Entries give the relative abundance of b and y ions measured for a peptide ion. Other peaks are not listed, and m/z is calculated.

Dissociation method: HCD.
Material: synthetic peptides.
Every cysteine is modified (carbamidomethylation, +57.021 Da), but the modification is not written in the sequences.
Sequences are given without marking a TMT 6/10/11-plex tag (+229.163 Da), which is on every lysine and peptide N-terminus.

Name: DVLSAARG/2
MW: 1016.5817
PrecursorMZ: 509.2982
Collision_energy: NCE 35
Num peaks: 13
232.14 70 y2
303.18 60 y3
345.20 719 b1
374.21 60 y4
444.27 430 b2
461.25 230 y5
471.78 629 b7^2+
557.35 410 b3
574.33 350 y6
644.38 599 b4
673.40 999 y7
715.42 709 b5
786.46 430 b6

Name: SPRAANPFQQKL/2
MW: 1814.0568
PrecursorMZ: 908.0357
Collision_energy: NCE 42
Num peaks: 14
317.20 999 b1
489.36 637 y2
535.80 198 b8^2+
570.36 384 b3
617.42 417 y3
712.43 252 b5
745.48 351 y4
749.94 220 y11^2+
826.47 516 b6
842.49 209 b11^2+
989.60 516 y6
1070.59 187 b8
1198.65 154 b9
1326.71 198 b10

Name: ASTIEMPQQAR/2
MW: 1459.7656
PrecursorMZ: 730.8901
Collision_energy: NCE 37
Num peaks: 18
175.12 659 y1
246.16 120 y2
301.21 529 b1
374.21 70 y3
388.24 320 b2
489.29 509 b3
502.27 20 y4
599.33 470 y5
602.37 440 b4
730.37 669 y6
859.41 300 y7
862.45 999 b6
959.51 20 b7
972.49 210 y8
1073.54 220 y9
1087.57 140 b8
1160.57 470 y10
1215.62 40 b9

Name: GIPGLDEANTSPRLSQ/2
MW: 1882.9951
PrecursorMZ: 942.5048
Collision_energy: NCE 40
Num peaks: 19
147.08 20 y1
234.11 30 y2
287.19 999 b1
400.28 420 b2
554.35 50 b4
600.35 90 y5
667.43 30 b5
687.38 40 y6
782.46 70 b6
788.43 30 y7
902.47 20 y8
911.50 30 b7
973.51 60 y9
982.54 20 b8
1096.58 20 b9
1102.55 110 y10
1217.58 20 y11
1387.68 20 y13
1484.73 110 y14

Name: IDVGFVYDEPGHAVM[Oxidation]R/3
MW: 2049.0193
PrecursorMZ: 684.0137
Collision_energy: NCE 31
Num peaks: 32
175.12 60 y1
315.16 160 y5^2+
322.15 40 y2
343.25 40 b1
343.67 40 y6^2+
392.20 589 y7^2+
421.22 50 y3
456.72 70 y8^2+
458.28 130 b2
492.26 140 y4
514.23 60 y9^2+
557.35 110 b3
595.77 110 y10^2+
614.37 450 b4
629.32 50 y5
645.30 10 y11^2+
686.34 110 y6
761.44 999 b5
779.89 60 b12^2+
783.39 490 y7
815.41 40 b13^2+
860.51 699 b6
864.94 20 b14^2+
912.44 80 y8
938.46 20 b15^2+
1023.57 80 b7
1027.46 130 y9
1138.60 330 b8
1190.53 110 y10
1267.64 250 b9
1289.59 10 y11
1421.71 30 b11

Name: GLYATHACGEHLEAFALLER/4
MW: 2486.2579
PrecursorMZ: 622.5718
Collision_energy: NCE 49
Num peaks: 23
175.12 699 y1
287.19 370 b1
304.16 90 y2
400.22 130 y10^3+
400.28 689 b2
417.25 100 y3
436.75 330 b6^2+
472.26 220 b7^2+
530.33 170 y4
552.28 60 b8^2+
563.34 699 b3
580.79 100 b9^2+
601.37 240 y5
634.38 789 b4
645.31 150 b10^2+
713.84 60 b11^2+
735.42 999 b5
748.44 150 y6
819.47 240 y7
872.48 110 b6
943.52 50 b7
948.51 210 y8
1061.60 100 y9

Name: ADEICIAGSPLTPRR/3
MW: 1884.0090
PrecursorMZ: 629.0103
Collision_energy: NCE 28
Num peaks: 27
175.12 400 y1
214.64 90 y3^2+
265.16 40 y4^2+
301.21 40 b1
370.23 549 y6^2+
413.75 200 y7^2+
416.23 200 b2
428.27 110 y3
442.26 120 y8^2+
477.78 170 y9^2+
529.32 60 y4
534.32 80 y10^2+
545.28 320 b3
614.33 999 y11^2+
658.36 450 b4
670.88 200 y12^2+
735.40 220 y13^2+
739.46 310 y6
818.39 470 b5
826.49 80 y7
855.96 250 b14^2+
883.51 150 y8
931.48 140 b6
954.55 110 y9
1002.51 40 b7
1059.53 50 b8
1146.57 110 b9

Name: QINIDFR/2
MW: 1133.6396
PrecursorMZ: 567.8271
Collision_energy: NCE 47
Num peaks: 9
175.12 410 y1
322.19 999 y2
358.23 430 b1
437.21 10 y3
471.31 110 b2
585.36 160 b3
698.44 10 b4
777.43 10 y6
813.47 30 b5

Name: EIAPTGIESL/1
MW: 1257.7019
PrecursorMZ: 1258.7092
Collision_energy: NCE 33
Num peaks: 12
348.18 10 y3
359.21 460 b1
472.30 629 b2
543.33 999 b3
640.39 40 b4
716.38 200 y7
741.43 110 b5
787.42 60 y8
798.46 200 b6
911.54 160 b7
1040.58 120 b8
1127.61 60 b9

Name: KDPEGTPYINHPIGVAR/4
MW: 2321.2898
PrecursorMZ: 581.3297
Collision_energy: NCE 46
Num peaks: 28
175.12 560 y1
246.16 49 y2
294.22 37 b1^2+
306.70 24 y6^2+
351.73 999 b2^2+
400.26 37 b3^2+
402.25 305 y4
464.78 183 b4^2+
493.29 256 b5^2+
515.33 219 y5
543.81 439 b6^2+
570.32 122 y10^2+
587.43 49 b1
592.34 97 b7^2+
603.33 12 b12^3+
612.38 658 y6
673.87 158 b8^2+
702.46 219 b2
730.41 37 b9^2+
749.44 73 y7
787.43 49 b10^2+
863.48 61 y8
928.55 24 b4
976.57 12 y9
985.57 37 b5
1086.62 49 b6
1139.63 12 y10
1236.68 24 y11